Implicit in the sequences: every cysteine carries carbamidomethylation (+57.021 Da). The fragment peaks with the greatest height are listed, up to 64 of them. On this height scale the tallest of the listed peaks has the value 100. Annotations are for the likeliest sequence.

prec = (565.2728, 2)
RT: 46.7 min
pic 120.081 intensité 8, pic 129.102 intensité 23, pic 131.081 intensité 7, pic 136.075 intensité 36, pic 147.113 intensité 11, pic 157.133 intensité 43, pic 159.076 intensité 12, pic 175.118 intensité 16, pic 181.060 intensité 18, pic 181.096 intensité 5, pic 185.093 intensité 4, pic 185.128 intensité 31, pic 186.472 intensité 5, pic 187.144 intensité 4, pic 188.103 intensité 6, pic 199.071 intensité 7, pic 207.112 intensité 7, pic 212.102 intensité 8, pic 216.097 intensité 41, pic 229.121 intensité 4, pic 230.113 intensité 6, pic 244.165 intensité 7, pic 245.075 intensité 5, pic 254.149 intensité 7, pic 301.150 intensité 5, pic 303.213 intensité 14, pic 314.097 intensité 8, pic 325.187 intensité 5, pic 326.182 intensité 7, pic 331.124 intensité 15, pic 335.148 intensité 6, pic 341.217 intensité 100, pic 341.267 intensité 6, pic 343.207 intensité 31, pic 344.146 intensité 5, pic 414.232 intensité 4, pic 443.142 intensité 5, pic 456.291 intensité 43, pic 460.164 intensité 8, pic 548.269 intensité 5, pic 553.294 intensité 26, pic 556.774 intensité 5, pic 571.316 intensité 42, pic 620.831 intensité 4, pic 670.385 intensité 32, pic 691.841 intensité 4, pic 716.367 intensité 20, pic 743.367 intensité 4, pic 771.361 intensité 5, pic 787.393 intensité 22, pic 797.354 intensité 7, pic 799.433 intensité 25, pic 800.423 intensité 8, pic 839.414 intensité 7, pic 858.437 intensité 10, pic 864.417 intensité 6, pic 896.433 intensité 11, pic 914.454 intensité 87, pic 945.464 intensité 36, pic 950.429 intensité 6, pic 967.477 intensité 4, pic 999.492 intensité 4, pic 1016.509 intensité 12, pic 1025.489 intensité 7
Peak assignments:
175.118,y1 +R
343.207,y3 +PA
456.291,y4 +I
571.316,y5 +D
670.385,y6 +V
799.433,y7 +E
914.454,y8 +D
216.097,b2 +SQ
331.124,b3 +D
460.164,b4 +E
326.182,y3-NH3
1025.489,y9-NH3
199.071,b2-NH3
314.097,b3-NH3
443.142,b4-NH3
188.103,a2
245.075,internal DE
344.146,internal DEV
Top hit: SQDEVDIPAR
Confidence: 99%
Mods: none; Molecular formula: C46H76N14O19; Monoisotopic mass: 1128.5411 Da; Error: -8.9 ppm; Explained intensity: 40%; Bond coverage: 7 of 9; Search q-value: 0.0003; Neutral mass: 1128.531 Da; Stretches of unproven order: S1-Q2, P8-A9
Likely also present: LASAAYPDPPK [z=2] - y1 147.113, b2 185.128, y2 244.165, y3 341.217, b5 414.232, y5 553.294, y7 787.393, y8 858.437, y9 945.464

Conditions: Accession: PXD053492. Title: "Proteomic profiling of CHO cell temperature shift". The sample derives from Cricetulus griseus. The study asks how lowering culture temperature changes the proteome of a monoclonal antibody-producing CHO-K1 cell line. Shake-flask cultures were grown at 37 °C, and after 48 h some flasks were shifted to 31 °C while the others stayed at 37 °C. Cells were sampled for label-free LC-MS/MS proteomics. Conditions of this sample: strain: CHO-K1 (monoclonal antibody producing); material: cells; medium: SFM-II; treatment: temperature shift to 31 °C. Digest: trypsin. The peptide ions were fragmented by HCD; the mass spectrometer was Orbitrap Eclipse.